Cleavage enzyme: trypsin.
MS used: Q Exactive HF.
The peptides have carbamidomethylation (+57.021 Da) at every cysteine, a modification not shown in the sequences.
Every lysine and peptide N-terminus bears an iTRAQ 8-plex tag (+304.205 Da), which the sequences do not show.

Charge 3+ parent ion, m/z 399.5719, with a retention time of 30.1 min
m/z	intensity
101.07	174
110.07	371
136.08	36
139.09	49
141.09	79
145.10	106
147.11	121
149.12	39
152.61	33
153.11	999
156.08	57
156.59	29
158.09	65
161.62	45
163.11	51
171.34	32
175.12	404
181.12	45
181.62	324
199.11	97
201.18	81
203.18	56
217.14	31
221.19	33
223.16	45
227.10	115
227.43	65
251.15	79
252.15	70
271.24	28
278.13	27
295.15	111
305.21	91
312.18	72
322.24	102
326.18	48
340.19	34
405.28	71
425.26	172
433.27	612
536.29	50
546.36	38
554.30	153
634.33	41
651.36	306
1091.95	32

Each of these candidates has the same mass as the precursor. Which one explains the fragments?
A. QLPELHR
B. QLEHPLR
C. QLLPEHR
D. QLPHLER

Answer: A (QLPELHR).

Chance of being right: 99%
Ions assigned:
| m/z | ion |
|---|---|
| 101.07 | immonium Q |
| 110.07 | immonium H |
| 156.59 | y2 2+ |
| 158.09 | y1-NH3 |
| 175.12 | y1 |
| 199.11 | internal PE-CO |
| 223.16 | internal LH-CO |
| 227.10 | internal PE |
| 251.15 | internal LH |
| 295.15 | y2-NH3 |
| 312.18 | y2 |
| 326.18 | y5 2+ |
| 340.19 | internal LPE |
| 405.28 | a1 |
| 425.26 | y3 |
| 433.27 | b1 |
| 536.29 | y4-H2O |
| 546.36 | b2 |
| 554.30 | y4 |
| 634.33 | y5-NH3 |
| 651.36 | y5 |